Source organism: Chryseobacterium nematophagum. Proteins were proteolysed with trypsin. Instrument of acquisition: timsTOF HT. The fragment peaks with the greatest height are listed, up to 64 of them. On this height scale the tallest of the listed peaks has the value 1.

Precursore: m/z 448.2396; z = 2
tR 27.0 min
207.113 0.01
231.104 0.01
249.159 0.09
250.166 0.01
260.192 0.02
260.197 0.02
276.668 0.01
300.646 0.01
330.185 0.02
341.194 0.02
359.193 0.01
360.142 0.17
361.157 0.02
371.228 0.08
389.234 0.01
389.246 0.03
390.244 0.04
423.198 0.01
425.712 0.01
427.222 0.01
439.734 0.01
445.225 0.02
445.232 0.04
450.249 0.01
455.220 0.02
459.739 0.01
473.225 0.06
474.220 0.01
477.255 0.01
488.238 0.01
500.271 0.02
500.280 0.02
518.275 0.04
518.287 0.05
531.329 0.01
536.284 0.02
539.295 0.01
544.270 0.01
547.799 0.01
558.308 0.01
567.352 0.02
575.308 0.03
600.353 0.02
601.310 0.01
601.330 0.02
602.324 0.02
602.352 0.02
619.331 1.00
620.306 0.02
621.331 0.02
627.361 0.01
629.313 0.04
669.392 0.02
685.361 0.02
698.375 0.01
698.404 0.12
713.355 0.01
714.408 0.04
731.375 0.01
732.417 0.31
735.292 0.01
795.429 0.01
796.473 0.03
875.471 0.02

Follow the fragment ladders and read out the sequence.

The precursor ion (m/z 448.2396, charge 2+) has a neutral mass of 894.465 Da.

From a start of water plus a proton (19.018), the y ions read from the C-terminal end:
y2 260.197: +241.179 = possibly K + L/I
y3 389.234: +129.037 = E
y4 518.287: +129.053 = E
y5 619.331: +101.044 = T
y6 732.417: +113.086 = L/I
Between the last y ion and the whole peptide (MH+): 163.05 = Y

These steps get as far as YLTEE[gap 241.179], leaving the gaps open. Each L may be isoleucine.

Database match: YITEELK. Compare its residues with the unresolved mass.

241.179 Da is LK, whose residues add up to 241.179.
The whole peptide comes to 894.470 Da, against 894.465 measured.

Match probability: 0.90
Matched peaks: 249.159: a2; 260.197: y2; 360.142: TEE internal; 371.228: y3-H2O; 389.234: y3; 439.734: precursor-NH3^2; 473.225: ITEE internal; 500.271: y4-H2O; 518.287: y4; 619.331: y5; 714.408: y6-H2O; 732.417: y6